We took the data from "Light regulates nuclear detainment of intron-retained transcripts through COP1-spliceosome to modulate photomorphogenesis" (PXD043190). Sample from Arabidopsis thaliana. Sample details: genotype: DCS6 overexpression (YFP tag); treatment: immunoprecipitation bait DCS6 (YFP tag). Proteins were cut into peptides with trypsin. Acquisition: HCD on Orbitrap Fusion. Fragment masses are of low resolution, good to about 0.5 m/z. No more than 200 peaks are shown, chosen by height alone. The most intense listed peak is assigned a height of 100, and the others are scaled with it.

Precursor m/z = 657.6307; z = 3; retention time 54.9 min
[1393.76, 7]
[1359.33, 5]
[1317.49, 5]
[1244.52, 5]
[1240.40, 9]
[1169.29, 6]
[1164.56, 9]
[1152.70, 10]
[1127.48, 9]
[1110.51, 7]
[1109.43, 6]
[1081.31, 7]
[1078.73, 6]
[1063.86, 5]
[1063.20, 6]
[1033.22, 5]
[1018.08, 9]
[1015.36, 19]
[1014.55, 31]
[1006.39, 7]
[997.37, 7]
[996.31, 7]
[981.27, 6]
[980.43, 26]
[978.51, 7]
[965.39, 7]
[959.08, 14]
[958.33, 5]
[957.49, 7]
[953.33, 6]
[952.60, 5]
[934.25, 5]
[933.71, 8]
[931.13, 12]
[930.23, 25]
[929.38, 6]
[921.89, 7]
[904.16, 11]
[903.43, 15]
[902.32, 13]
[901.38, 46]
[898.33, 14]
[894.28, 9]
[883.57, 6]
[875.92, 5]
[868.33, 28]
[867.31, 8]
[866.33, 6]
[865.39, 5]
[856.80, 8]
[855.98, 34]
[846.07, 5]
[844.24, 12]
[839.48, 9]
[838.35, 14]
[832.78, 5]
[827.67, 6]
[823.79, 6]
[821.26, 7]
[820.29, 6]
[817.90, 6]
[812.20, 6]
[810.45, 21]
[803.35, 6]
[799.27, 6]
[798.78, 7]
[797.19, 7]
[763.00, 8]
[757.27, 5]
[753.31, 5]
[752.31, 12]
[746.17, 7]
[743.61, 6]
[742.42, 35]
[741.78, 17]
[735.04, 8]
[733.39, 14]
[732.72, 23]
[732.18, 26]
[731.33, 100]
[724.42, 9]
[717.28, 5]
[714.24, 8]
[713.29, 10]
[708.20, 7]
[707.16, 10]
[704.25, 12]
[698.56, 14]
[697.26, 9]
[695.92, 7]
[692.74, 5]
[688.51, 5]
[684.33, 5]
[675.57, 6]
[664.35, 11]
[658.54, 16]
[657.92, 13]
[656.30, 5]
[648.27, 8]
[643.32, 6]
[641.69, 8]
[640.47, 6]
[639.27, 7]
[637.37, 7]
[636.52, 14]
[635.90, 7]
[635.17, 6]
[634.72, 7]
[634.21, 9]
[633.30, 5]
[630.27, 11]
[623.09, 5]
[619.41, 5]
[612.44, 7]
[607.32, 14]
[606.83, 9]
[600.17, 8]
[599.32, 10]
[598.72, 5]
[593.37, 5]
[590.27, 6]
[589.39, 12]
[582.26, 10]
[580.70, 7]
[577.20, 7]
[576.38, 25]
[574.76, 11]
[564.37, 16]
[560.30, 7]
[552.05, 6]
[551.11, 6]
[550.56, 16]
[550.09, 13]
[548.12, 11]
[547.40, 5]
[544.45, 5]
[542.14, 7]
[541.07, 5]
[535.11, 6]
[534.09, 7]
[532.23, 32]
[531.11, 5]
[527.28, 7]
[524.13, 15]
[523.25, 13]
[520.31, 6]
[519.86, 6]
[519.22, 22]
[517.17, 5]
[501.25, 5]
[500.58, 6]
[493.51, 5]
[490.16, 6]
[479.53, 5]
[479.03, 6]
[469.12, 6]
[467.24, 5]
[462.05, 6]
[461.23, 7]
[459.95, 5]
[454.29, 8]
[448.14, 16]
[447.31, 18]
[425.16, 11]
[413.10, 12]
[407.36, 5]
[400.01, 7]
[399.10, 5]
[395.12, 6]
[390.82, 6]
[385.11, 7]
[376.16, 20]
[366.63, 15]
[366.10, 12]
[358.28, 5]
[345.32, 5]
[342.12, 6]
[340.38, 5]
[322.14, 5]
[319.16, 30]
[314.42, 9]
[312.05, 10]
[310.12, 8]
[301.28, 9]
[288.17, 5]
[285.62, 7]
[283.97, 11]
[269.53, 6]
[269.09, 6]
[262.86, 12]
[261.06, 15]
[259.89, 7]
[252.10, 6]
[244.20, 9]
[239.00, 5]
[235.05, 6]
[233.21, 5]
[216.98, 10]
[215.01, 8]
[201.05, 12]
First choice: LM[Oxidation]DIDSEHLGIPDAEYH - 99%
Mods: oxidation on M2; Formula: C85H127N21O31S; Specificity: one end was not made by the enzyme; Residues whose order the peaks leave open: L1-M2, D5-E7, Y16-H17
Fragment annotation:
b2: 261.06
y2: 319.16
b3: 376.16
y3: 448.14
y4-H2O: 501.25
y4: 519.22
b10^2+: 564.37
y10^2+: 576.38
y5: 634.21
y6-H2O: 713.29
y6: 731.33
y6 13C: 732.18
y13^2+: 741.78
b7: 820.29
y7: 844.24
y15^2+: 855.98
y8: 901.38
y8 13C: 902.32
b8: 957.49
b8 13C: 958.33
y9: 1014.55
y9 13C: 1015.36
b10: 1127.48